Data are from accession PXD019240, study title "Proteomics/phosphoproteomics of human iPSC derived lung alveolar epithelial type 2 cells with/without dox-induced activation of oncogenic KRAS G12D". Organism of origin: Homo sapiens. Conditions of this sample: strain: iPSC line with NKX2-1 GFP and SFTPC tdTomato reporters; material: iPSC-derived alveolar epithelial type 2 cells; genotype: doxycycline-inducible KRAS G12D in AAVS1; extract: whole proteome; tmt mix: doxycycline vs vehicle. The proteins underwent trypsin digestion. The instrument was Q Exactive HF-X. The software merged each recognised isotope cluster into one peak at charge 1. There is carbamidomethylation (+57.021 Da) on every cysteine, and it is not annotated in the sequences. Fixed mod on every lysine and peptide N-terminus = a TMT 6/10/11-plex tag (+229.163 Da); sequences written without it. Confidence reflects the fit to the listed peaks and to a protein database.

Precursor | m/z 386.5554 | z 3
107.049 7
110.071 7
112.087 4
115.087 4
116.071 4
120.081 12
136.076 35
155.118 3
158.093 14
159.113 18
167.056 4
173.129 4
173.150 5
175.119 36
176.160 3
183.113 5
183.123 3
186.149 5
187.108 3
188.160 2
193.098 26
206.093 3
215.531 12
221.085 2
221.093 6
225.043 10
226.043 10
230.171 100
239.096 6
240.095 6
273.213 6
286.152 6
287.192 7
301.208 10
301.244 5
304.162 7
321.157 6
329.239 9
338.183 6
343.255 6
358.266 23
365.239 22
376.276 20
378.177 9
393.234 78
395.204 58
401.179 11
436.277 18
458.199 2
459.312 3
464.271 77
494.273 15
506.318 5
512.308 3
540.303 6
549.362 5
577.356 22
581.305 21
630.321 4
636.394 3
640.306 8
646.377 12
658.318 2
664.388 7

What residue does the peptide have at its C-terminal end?
R, that is, arginine.

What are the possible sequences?
YALSVGYR
Chance of being right: 0.99

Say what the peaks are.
[(112.09, "imm R-NH3"), (136.08, "imm Y"), (158.09, "y1-NH3"), (159.11, "internal SV-CO"), (175.12, "y1"), (187.11, "internal SV"), (193.10, "internal GY-CO"), (221.09, "internal GY"), (230.17, "whole tag"), (321.16, "y2-NH3"), (338.18, "y2"), (365.24, "a1"), (378.18, "y3-NH3"), (393.23, "b1"), (395.20, "y3"), (436.28, "a2"), (464.27, "b2"), (494.27, "y4"), (549.36, "a3"), (577.36, "b3"), (581.31, "y5"), (636.39, "a4"), (646.38, "b4-H2O"), (664.39, "b4")]

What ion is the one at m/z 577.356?
The m/z 577.356 peak is b3, meaning the first 3 residues (YAL), charge 1+.